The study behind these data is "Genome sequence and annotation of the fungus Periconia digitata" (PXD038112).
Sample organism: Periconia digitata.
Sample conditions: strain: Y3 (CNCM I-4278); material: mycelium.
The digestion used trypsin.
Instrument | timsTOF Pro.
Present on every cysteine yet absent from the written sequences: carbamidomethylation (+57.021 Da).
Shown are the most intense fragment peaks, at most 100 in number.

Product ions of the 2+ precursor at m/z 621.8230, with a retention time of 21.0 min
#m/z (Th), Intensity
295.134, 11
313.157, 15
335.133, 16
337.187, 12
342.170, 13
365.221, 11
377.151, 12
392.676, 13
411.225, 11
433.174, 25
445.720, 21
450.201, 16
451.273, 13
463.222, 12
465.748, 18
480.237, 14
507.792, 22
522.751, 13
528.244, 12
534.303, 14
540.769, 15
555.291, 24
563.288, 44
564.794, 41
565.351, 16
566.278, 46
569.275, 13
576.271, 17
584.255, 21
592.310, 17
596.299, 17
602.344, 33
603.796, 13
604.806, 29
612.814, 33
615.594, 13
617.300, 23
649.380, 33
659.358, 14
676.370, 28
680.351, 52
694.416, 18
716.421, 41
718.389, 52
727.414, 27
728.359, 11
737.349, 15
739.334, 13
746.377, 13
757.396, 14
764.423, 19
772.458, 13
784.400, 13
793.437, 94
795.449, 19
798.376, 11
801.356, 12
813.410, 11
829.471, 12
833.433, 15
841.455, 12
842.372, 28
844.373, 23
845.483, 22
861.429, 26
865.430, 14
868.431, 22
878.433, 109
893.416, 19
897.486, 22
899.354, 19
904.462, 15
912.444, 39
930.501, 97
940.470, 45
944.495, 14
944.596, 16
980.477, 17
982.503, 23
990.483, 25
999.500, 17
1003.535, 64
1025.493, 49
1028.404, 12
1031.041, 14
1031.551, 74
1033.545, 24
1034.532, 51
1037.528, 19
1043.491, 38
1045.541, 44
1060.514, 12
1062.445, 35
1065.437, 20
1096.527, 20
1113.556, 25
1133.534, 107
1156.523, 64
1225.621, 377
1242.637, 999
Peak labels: 295.134 b3-H2O, 365.221 y3, 433.174 b4-NH3, 450.201 b4, 463.222 y4-NH3, 465.748 y8(2+), 480.237 y4, 563.288 b5, 564.794 y10(2+), 612.814 precursor-H2O(2+), 659.358 b6-NH3, 676.370 b6, 680.351 y6, 746.377 b7-NH3, 793.437 y7, 878.433 b8, 930.501 y8, 1025.493 b9, 1031.551 y9, 1096.527 b10, 1242.637 precursor
Likeliest peptide: NPTHLISDFAK
How sure: very strong
Monoisotopic mass: 1241.6404 Da
Intensity explained: 45%
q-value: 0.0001
Source protein: Ubiquitin-activating enzyme E1 1 (PDIGIT_LOCUS1867, A0A9W4U4U1)
Species: Periconia digitata
Order not shown by the fragments: none